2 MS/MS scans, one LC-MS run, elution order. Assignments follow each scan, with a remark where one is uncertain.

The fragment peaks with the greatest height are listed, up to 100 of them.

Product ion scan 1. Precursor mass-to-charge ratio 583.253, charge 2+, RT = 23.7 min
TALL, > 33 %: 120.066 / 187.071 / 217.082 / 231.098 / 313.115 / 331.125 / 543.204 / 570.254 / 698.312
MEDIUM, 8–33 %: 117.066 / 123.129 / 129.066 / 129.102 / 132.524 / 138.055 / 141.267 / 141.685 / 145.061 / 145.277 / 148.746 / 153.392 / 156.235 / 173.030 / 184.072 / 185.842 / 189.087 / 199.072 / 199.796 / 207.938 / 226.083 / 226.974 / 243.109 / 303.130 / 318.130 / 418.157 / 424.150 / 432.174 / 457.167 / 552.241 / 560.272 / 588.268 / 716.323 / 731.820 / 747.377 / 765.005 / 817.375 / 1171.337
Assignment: no peptide assigned

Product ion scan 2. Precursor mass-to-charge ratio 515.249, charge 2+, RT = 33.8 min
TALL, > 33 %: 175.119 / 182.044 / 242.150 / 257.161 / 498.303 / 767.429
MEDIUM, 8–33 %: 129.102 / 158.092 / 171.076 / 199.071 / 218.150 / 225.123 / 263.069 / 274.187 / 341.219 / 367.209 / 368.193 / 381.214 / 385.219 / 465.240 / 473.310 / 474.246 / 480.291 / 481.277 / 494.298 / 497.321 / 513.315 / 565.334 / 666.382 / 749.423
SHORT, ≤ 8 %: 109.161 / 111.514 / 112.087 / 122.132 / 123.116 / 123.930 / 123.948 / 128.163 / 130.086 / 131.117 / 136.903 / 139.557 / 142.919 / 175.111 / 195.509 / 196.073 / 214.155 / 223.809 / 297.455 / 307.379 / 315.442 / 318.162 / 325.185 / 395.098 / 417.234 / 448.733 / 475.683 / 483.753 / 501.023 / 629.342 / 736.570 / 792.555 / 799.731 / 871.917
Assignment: DM[Oxidation]TTALYAK
Estimated probability: 98%
Labelled peaks:
y1-H2O: 129.102
y1-NH3: 130.086
b2-CH4SO: 199.071
y2: 218.150
b2: 263.069
y6-NH3^2+: 325.185
y3: 381.214
y8-H2O^2+: 448.733
y4: 494.298
y5: 565.334
y6: 666.382
y7-H2O: 749.423
y7: 767.429

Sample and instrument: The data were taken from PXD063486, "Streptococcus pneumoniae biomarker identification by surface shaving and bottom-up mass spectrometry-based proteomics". Sample species: Streptococcus pneumoniae. The sample: strain: CCUG 17113; material: intact cells (surface-shaved peptides); medium: Columbia agar with 5% horse blood; time: 18 h (stationary phase); extract: trypsin surface shaving; method: Orbitrap Fusion Lumos, DDA. The peptides result from digestion with trypsin.